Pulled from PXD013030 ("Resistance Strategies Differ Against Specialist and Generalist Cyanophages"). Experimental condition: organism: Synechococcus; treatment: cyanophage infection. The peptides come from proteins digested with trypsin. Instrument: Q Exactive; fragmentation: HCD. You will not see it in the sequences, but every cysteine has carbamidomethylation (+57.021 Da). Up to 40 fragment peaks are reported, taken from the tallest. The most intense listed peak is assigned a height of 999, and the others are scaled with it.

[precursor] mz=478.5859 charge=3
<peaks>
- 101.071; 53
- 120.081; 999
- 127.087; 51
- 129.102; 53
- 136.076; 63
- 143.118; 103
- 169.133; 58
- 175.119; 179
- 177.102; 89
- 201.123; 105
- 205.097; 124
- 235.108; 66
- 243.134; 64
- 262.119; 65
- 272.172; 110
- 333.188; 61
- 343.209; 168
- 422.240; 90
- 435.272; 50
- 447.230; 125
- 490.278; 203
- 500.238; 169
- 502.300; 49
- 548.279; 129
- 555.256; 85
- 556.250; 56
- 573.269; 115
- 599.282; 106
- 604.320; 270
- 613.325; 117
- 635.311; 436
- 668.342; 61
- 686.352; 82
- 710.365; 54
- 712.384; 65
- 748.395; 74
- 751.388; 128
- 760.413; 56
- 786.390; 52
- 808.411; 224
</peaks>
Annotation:
- 175.119: y1
- 333.188: y3
- 447.230: y4
- 548.279: y5
- 635.311: y6
- 748.395: y7
- 573.269: b5
- 686.352: b6
- 422.240: y8-H2O²⁺
- 555.256: b5-H2O
- 668.342: b6-H2O
- 101.071: a1
Interpretation: QAMLEILSTNTGR
Certainty: very high
Other candidates: none
Mods: none
Formula: C59H104N18O21S
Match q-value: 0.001
Observed mass: 1432.736 Da